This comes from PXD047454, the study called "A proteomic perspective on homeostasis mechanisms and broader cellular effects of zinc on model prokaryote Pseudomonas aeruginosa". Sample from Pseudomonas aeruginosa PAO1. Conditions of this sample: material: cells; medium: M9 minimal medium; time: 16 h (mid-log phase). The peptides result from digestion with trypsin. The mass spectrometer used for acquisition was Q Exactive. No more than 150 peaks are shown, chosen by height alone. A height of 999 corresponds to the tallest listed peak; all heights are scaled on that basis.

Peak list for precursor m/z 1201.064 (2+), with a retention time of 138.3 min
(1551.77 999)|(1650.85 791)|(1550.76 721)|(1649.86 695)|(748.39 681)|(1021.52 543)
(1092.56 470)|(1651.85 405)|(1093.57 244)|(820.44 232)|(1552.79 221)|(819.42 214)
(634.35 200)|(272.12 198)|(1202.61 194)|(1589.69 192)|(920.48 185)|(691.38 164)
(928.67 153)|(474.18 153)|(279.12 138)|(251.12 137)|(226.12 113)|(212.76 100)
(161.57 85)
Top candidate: FMSDDGVVTDELATTAGGPQYVK
How sure: 0.90
Elemental formula: C104H161N25O38S
Explained intensity: 69%
Protein's organism: Pseudomonas aeruginosa
Stretches of unproven order: F1-M2, S3-V7, T9-L12, P19-K23
Annotation:
634.35  y5
691.38  y6
748.39  y7
819.42  y8
920.48  y9
1021.52  y10
1092.56  y11
1550.76  y15
1649.86  y16
279.12  b2
251.12  a2
226.12  int. PQ
272.12  int. DGV
1093.57  y11 isotope
1551.77  y15 isotope